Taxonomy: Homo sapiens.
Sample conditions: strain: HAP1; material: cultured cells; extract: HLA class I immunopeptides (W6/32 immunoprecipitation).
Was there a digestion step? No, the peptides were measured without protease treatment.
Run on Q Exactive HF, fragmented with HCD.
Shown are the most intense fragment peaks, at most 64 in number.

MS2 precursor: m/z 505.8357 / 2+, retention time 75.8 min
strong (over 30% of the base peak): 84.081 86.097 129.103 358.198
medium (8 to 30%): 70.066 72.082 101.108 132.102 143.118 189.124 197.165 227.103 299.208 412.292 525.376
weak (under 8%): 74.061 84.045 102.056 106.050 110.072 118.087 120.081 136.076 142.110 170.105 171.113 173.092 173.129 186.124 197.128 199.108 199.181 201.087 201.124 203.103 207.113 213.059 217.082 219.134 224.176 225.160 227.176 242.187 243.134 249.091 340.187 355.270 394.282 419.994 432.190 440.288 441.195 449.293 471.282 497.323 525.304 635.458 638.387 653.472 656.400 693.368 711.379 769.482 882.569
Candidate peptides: {"KLLGKLPEL": 0.99}
Modifications: none
Calculated mass: 1009.6536 Da
Bonds covered: 7 of 8
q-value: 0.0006
Protein: Nuclear receptor subfamily 4 group A member 2 (NR4A2, P43354)
Protein positions: 554-562
Protein's organism: Homo sapiens
Neutral mass: 1009.657 Da
Residues the ladder does not order: P7-E8
Peak assignments: imm K-NH3 at 84.081, imm L/I at 86.097, y3+ at 358.198, imm P at 70.066, b4+ at 412.292, y1+ at 132.102, a1+ at 101.108, internal LGK at 299.208, y7+ at 769.482, imm E at 102.056, b2+ at 242.187, y2-H2O+ at 243.134, b2-H2O+ at 224.176, imm E-H2O at 84.045, y6+ at 656.400, y4+ at 471.282, b8++ at 440.288, b6+ at 653.472, b4-H2O+ at 394.282, y3-H2O+ at 340.187, b2-NH3+ at 225.160, b6-H2O+ at 635.458, b3+ at 355.270, y8+ at 882.569, y6-H2O+ at 638.387, precursor-NH3++ at 497.323